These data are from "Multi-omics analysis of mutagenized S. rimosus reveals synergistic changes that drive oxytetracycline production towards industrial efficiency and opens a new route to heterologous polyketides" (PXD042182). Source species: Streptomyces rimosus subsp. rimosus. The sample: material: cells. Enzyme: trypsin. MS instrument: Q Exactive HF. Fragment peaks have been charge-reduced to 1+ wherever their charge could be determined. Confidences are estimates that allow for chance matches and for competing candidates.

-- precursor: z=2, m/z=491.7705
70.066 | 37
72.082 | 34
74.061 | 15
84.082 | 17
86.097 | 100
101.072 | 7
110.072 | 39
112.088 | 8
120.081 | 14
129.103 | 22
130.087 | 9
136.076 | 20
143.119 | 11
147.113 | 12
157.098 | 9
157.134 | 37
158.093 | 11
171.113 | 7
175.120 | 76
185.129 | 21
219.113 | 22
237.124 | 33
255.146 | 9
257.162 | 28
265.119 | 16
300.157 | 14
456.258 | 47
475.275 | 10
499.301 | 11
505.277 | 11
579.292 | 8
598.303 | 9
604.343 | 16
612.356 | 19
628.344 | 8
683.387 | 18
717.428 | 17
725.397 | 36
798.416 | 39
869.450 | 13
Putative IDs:
1. LADAGVPSPR	99%
Modifications: none | Molecular formula: C42H71N13O14 | Monoisotopic mass: 981.5243 Da | Precursor mass error: +2.1 ppm | Explained intensity: 56% | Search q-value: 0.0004 | From protein: Release factor glutamine methyltransferase (prmC2, A0ABY3YY74) | Residues: 34-43 | Order not fixed by the main ion series: A4-V6, P7-P9
Annotation:
imm P 70.066
imm V 72.082
imm L/I 86.097
imm R-NH3 112.088
internal GV-CO 129.103
internal GV 157.098
a2 157.134
y1-NH3 158.093
y1 175.120
b2 185.129
y2-NH3 255.146
b3 300.157
y4 456.258
y7 683.387
y8 798.416
y9 869.450